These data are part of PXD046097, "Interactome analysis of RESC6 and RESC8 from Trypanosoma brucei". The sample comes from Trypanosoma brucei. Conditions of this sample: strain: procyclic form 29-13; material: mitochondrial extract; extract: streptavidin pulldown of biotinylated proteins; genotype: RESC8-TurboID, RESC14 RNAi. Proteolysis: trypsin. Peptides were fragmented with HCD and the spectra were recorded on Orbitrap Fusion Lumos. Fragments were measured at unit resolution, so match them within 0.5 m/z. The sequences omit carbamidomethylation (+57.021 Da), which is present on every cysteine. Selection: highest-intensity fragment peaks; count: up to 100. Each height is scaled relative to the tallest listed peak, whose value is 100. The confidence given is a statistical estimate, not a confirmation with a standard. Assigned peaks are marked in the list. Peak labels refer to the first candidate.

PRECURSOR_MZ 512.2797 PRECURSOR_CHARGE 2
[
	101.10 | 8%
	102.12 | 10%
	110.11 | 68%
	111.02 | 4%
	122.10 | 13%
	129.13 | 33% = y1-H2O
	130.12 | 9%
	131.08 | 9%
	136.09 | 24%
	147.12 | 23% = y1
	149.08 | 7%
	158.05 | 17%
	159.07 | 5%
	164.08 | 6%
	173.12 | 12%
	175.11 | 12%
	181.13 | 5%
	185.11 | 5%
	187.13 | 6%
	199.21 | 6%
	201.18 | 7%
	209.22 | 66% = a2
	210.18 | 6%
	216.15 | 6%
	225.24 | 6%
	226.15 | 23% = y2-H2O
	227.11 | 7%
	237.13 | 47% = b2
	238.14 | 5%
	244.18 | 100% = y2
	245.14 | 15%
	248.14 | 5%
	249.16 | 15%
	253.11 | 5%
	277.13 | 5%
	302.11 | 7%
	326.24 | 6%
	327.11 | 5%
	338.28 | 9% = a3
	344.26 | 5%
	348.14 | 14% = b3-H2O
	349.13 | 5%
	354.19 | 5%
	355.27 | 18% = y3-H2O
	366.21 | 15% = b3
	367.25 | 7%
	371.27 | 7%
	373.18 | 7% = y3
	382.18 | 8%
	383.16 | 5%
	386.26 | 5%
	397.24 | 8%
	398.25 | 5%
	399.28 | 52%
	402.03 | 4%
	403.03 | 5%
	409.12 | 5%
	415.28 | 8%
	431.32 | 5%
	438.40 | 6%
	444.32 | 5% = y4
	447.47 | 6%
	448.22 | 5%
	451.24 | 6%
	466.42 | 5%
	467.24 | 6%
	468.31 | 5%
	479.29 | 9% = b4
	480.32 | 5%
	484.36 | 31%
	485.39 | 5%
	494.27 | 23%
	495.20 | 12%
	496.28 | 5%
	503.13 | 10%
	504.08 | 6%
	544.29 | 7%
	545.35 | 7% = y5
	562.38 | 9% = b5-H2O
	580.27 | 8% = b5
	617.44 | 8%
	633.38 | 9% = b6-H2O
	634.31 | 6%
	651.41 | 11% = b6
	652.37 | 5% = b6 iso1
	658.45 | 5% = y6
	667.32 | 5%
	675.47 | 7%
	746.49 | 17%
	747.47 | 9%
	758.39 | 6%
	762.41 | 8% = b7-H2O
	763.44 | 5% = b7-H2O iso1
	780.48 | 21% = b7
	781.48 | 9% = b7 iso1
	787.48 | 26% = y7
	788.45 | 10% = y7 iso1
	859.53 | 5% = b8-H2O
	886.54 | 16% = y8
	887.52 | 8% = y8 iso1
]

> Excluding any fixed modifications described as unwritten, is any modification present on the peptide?
Negative.

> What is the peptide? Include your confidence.
HVELTAEPK
Confidence: 99%

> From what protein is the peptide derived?
Uncharacterized protein (Tb07.28B13.860, Q57WE2), residues 165 to 173.